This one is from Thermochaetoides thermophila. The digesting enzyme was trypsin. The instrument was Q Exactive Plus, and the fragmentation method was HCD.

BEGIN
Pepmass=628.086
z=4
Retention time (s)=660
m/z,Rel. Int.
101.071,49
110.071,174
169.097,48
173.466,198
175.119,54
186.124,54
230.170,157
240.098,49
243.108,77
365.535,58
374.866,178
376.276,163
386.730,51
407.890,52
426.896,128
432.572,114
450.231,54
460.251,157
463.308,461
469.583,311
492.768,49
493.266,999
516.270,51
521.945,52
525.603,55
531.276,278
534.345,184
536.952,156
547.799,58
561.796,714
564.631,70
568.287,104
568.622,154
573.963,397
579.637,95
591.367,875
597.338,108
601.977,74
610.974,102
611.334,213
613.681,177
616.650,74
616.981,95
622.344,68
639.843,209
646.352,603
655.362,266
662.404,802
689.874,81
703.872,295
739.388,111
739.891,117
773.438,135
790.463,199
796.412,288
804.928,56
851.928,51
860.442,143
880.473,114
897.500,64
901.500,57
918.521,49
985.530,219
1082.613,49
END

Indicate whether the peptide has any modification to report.
Yep: a TMT 6/10/11-plex tag on the N-terminus and a TMT 6/10/11-plex tag on K21.

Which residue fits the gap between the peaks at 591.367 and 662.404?
Taking the difference yields 71.037, in agreement with alanine (A), residue mass 71.037.

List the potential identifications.
[TMT6plex]-RPGTASADHVGQANQQAGASK[TMT6plex]
ID confidence: confident

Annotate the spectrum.
101.071 imm Q, 110.071 imm H, 230.170 tag ion, 243.108 internal NQ, 374.866 b(9)^3+, 376.276 y(1), 386.730 y(6)-H2O^2+, 407.890 b(10)^3+, 426.896 b(11)^3+, 463.308 y(2), 469.583 b(12)^3+, 493.266 b(8)^2+, 531.276 b(14)^3+, 534.345 y(3), 561.796 b(9)^2+, 573.963 b(15)^3+, 591.367 y(4), 611.334 b(10)^2+, 616.650 b(16)^3+, 616.981 b(16)^3+ isotope, 639.843 b(11)^2+, 662.404 y(5), 703.872 b(12)^2+, 739.388 b(13)^2+, 739.891 b(13)^2+ isotope, 773.438 y(6)-NH3, 790.463 y(6), 796.412 b(14)^2+, 851.928 b(15)-NH3^2+, 860.442 b(15)^2+, 901.500 y(7)-NH3, 918.521 y(7), 985.530 b(8)

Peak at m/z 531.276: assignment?
m/z 531.276, ion b(14)^3+, the first 14 residues (RPGTASADHVGQAN), charge 3+.

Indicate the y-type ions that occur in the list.
y1, y2, y3, y4, y5, y6 and y7.

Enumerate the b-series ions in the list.
b8, b9, b10, b11, b12, b13, b14, b15 and b16.

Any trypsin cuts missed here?
It has none.